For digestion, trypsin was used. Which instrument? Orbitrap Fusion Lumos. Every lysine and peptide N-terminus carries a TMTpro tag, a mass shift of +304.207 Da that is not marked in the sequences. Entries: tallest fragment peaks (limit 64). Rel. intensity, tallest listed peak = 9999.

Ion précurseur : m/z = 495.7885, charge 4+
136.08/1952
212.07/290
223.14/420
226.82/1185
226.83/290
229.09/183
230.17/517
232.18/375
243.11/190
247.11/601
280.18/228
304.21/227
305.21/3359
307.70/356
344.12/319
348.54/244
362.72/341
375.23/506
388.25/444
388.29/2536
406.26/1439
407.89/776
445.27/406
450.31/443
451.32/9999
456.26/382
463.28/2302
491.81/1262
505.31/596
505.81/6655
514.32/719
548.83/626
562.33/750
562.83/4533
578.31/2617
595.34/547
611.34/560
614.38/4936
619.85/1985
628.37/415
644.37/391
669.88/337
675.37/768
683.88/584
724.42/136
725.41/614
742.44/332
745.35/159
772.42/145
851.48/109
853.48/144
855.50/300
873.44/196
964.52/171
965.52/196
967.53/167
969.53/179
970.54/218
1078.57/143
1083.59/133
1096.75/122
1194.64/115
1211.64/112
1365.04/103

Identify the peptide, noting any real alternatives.
1. TGDKNNQYK | 0.99

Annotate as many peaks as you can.
136.08 Imm-Y, 229.09 int NN, 243.11 int NQ, 305.21 cleaved tag, 307.70 y(2)^2, 406.26 b(1), 445.27 b(2)-18, 451.32 y(1), 463.28 b(2), 505.81 b(4)^2, 562.83 b(5)^2, 578.31 b(3), 611.34 b(6)-17^2, 614.38 y(2), 619.85 b(6)^2, 675.37 b(7)-17^2, 683.88 b(7)^2, 725.41 y(3)-17, 742.44 y(3)